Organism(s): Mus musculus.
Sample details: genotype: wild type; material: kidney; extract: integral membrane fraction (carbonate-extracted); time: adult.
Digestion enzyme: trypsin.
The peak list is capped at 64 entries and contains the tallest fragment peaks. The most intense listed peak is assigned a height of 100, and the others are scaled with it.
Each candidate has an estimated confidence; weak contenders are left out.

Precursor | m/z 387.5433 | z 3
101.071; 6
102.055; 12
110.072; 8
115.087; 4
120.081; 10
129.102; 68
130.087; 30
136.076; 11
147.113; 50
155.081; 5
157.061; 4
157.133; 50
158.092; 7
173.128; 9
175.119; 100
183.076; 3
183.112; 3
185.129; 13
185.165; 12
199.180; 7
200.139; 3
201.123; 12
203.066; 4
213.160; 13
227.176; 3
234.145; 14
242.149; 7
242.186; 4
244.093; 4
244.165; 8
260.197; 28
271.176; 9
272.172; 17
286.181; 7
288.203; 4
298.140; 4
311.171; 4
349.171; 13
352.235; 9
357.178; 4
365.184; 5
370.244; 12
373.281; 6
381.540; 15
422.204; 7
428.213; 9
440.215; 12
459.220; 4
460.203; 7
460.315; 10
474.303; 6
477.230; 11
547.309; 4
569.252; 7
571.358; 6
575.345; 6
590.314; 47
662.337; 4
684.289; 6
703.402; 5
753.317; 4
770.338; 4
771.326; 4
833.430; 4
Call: QAKEEDSIIK [secure]
Modifications: none | Precursor mass error: -0.3 ppm | Share of listed intensity explained: 35% | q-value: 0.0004 | Measured neutral mass: 1159.608 Da | Residues whose order the peaks leave open: Q1-K3
Ions assigned:
101.071  a1
102.055  imm E
129.102  y1-18
130.087  y1-17
147.113  y1
183.076  b2-17
242.186  y2-18
260.197  y2
311.171  b3-17
373.281  y3
381.540  precursor-18(3+)
440.215  b4-17
460.315  y4
569.252  b5-17
575.345  y5
684.289  b6-17
770.338  b7-18
771.326  b7-17
833.430  y7